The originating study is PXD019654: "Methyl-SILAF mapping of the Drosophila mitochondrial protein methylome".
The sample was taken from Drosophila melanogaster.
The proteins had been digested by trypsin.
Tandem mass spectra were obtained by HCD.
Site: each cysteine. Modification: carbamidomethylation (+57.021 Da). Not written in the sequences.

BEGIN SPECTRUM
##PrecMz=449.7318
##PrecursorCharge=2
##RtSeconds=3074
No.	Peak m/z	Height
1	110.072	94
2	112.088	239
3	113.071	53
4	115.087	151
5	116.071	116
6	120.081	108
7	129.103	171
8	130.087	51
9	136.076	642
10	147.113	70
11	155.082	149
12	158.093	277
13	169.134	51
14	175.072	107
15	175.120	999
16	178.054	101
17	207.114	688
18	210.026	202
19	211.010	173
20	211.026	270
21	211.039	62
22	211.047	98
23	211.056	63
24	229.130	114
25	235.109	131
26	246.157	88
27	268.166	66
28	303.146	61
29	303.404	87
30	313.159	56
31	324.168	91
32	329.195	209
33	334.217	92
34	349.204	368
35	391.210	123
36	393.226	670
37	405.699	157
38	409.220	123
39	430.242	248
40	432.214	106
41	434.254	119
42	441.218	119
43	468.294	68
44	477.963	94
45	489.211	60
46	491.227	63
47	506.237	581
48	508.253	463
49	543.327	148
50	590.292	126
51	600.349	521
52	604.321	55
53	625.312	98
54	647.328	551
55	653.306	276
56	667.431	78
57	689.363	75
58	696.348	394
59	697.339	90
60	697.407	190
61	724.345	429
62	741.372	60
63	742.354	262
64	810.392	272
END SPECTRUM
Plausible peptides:
1. AYRDFAR (0.99)
Modified residues: none; Bond coverage: 5 of 6; Neutral mass: 897.449 Da
Matched peaks:
imm(R-17): 112.088
imm(F): 120.081
imm(Y): 136.076
y1-17: 158.093
y1: 175.120
a2: 207.114
y2-17: 229.130
b2: 235.109
y2: 246.157
y5-17^2: 324.168
b3: 391.210
y3: 393.226
y6-17^2: 405.699
p-17^2: 441.218
b4-17: 489.211
y4-17: 491.227
b4: 506.237
y4: 508.253
a5: 625.312
y5-17: 647.328
b5: 653.306
a6: 696.348
b6: 724.345
y6-17: 810.392
Probable co-eluting peptide: DSPGLTPGR (2+), giving y3 329.195, y4 430.242, y5 543.327, y6 600.349